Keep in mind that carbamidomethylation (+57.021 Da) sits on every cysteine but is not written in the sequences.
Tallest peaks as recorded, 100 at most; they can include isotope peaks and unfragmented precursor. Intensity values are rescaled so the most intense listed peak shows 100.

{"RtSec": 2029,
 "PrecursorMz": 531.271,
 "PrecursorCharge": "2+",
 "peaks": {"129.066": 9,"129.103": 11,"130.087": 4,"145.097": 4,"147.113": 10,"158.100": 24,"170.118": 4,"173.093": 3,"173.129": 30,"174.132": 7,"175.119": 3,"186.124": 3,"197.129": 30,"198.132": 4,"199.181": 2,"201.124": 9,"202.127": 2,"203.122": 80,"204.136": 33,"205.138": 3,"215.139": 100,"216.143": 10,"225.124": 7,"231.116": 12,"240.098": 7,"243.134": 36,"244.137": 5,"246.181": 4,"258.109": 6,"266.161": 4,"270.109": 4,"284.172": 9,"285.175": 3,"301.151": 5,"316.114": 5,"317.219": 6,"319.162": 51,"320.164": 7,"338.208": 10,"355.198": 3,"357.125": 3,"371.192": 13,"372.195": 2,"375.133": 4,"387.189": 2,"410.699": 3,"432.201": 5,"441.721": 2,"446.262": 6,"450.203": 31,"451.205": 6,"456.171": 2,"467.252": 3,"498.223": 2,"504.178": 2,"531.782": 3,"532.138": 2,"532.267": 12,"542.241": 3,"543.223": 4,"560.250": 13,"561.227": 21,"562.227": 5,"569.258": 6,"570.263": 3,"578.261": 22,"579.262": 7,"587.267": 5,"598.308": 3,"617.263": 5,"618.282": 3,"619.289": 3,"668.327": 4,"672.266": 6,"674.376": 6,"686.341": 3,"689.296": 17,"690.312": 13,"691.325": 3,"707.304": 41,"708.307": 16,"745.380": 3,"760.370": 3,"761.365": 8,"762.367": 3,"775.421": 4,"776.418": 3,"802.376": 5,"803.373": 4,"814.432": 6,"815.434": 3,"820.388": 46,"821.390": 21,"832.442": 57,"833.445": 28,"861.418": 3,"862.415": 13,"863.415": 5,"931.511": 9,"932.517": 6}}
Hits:
- QIICDDVAK (prob. 65%)
- QICIDDVAK (prob. 10%)
- other (prob. 25%)
These differ by one swap of neighbours.
Neutral mass: 1060.527 Da
Peak identities (best match): y7 at 820.388; y6 at 707.304; y7 M+1 at 821.390; y6-H2O at 689.296; y6 M+1 at 708.307; y1-H2O at 129.103; b3-NH3 at 338.208; y1 at 147.113; y2-NH3 at 201.124; b2-NH3 at 225.124; y3 at 317.219; y7-H2O at 802.376; y1-NH3 at 130.087; y7-H2O M+1 at 803.373; y7++ at 410.699; y2-NH3 M+1 at 202.127

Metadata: This sample is of Moorella thermoacetica ATCC 39073 origin. Experimental condition: strain: ATCC 39073. Peptides were generated by digestion with trypsin. Acquisition details: instrument Orbitrap Fusion Lumos, fragmentation HCD.